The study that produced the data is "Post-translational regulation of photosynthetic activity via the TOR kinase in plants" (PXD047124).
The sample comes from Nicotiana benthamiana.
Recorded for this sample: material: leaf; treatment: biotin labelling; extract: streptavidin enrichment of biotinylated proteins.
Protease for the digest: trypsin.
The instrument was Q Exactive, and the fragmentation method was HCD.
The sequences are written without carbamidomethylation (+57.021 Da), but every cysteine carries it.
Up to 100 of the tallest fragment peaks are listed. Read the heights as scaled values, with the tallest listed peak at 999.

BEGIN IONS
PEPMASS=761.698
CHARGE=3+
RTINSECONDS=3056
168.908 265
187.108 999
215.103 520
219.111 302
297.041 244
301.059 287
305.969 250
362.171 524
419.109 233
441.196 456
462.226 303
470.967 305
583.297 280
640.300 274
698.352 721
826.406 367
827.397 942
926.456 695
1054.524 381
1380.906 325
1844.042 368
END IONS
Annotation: 187.108 is a2; 827.397 is y7; 698.352 is y6; 926.456 is y8; 362.171 is b3; 215.103 is b2; 441.196 is int IDPD; 1054.524 is y9; 219.111 is int FA
Top hit: DVFAGIDPDLDAQVEFGAFQ[Deamidated]K
Est. probability: 85%
Molecular formula: C104H151N23O35
Calculated mass: 2282.0743 Da
Explained intensity: 61%
Backbone bonds with an ion: 6 of 20
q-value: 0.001
From protein: Photosystem II CP47 reaction center protein (psbB, Q3C1K3)
Location: 477-497
Order not shown by the fragments: D1-V2, A4-A12, F16-K21